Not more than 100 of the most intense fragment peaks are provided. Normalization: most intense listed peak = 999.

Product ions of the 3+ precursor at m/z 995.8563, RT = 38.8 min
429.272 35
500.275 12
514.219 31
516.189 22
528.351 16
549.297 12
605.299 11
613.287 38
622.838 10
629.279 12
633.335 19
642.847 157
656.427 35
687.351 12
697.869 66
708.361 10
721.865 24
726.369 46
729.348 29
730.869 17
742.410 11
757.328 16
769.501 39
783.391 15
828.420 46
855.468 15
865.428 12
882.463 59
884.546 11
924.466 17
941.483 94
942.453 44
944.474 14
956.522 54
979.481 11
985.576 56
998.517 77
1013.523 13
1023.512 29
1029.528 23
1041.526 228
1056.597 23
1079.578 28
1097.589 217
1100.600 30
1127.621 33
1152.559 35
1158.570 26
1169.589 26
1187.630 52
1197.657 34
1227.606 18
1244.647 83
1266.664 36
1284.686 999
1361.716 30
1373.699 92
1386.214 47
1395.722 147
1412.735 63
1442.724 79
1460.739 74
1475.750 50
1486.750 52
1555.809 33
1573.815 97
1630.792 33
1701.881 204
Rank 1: SKPETGEVIGVFESLQPSDTDLGAK[+57.0215]VPK [likely]; SKPETGEVIGVFESLQPSDTDLGAKVPK[+57.0215] [long shot]
Localization is not certain.
Peaks accounted for (first sequence): y4 528.351, y7 +LGA 769.501, y9 +TD 985.576, y10 +D 1100.600, y11 +S 1187.630, y12 +P 1284.686, y12++ 642.847, y13 +Q 1412.735, y20++ 1079.578, b7 729.348, b8 +V 828.420, b9 +I 941.483, b10 +G 998.517, b11 +V 1097.589, b11++ 549.297, b12 +F 1244.647, b12++ 622.838, b13 +E 1373.699, b13++ 687.351, b14 +S 1460.739, b14++ 730.869, b15 +L 1573.815, b16 +Q 1701.881, y12-H2O 1266.664, y13-NH3 1395.722, y13-H2O++ 697.869, b9-NH3 924.466, b14-H2O 1442.724, b14-H2O++ 721.865, b15-H2O 1555.809, int PETGE 514.219, int PETGEV 613.287, int PSDTDL 629.279

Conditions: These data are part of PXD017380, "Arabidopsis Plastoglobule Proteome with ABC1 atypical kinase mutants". Sample species: Arabidopsis thaliana. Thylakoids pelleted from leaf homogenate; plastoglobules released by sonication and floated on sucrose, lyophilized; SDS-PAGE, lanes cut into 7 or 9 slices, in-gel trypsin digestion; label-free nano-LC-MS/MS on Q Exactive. Experimental condition: strain: Col-0; time: 2.5 weeks growth; medium: soil, 16 hour photoperiod. The digest was prepared with trypsin. The instrument used was Q Exactive.